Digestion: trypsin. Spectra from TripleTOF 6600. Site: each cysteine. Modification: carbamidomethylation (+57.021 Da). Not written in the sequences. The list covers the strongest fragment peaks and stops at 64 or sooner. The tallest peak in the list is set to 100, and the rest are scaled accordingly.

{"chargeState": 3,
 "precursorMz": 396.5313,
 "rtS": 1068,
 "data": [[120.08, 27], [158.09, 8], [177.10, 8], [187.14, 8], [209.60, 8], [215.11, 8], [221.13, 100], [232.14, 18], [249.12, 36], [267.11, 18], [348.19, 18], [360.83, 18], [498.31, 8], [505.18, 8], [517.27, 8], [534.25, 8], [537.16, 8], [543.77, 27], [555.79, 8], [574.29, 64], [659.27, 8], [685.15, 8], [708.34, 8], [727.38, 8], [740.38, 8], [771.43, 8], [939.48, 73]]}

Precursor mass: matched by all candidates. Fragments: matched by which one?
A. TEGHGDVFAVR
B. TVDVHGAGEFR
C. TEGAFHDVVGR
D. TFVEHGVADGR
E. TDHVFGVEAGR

Candidate D.

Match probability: 99%
Fragment ions: 221.13 a2 | 939.48 y9 | 574.29 y6 | 249.12 b2 | 120.08 immonium F | 543.77 y10++ | 232.14 y2 | 348.19 b3 | 158.09 y1-NH3 | 517.27 y5